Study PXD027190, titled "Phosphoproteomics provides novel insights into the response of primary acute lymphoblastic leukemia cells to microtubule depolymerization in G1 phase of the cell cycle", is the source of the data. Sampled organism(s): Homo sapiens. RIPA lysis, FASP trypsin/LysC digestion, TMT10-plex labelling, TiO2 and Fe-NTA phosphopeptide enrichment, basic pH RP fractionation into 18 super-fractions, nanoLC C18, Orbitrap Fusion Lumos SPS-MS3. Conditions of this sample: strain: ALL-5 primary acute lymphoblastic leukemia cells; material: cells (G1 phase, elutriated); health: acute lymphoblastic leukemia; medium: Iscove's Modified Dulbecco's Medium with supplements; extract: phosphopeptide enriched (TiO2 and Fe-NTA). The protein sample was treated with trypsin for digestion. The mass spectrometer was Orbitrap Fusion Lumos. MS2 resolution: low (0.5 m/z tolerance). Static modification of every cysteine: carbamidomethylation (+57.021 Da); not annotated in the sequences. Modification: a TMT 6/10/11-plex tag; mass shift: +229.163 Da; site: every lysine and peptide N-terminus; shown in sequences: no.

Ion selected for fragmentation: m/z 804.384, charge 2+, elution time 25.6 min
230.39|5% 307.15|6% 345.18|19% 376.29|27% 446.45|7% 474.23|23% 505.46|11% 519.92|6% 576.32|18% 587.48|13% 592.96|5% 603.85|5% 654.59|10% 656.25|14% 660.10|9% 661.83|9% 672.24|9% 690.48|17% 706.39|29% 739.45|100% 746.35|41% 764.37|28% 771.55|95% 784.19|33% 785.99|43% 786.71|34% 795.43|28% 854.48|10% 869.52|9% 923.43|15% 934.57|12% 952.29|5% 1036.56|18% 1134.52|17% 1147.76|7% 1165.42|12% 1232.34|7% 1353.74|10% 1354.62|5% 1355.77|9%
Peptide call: DELS(ph)DYAEK
Probability: 0.99
Competing matches: none in contention
Mods: phosphorylation on S4 | Molecular formula: C61[13C]8H109N12[15N]2O27P | Calculated mass: 1606.7533 Da | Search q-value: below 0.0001 | From protein: Transcriptional regulator ATRX (ATRX, P46100) | Neutral mass: 1606.753 Da | Order not shown by the fragments: none
Fragment matches:
* 376.29 = y1
* 505.46 = y2
* 576.32 = y3
* 739.45 = y4
* 854.48 = y5
* 345.18 = b1
* 474.23 = b2
* 587.48 = b3
* 1232.34 = b8
* 923.43 = y6-H3PO4
* 1036.56 = y7-H3PO4
* 656.25 = b4-H3PO4
* 934.57 = b6-H3PO4
* 446.45 = a2
* 1134.52 = y7 or b8-H3PO4
* 795.43 = precursor-H2O++